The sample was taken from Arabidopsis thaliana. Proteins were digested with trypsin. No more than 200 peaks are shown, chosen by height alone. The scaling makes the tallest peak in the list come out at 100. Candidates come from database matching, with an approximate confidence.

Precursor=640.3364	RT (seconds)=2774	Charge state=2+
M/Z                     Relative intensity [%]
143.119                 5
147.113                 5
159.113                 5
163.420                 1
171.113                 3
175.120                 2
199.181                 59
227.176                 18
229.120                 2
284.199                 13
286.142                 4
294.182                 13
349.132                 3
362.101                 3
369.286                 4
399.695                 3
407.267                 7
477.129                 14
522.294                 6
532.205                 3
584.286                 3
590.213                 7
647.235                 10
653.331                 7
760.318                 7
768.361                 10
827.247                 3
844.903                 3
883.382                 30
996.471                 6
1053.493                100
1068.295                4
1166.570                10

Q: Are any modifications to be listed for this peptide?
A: No, there is none to report.

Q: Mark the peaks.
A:
y1	147.113
y2	294.182
y3	407.267
y4	522.294
y5	653.331
y6	768.361
y7	883.382
y8	996.471
y9	1053.493
y10	1166.570
b2	227.176
b3	284.199
a2	199.181
int LG-CO	143.119
int LG	171.113
int ID	229.120
int GID	286.142
int DDM	362.101
int DDMD	477.129

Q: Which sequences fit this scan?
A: LLGIDDMDIFK, probability 99%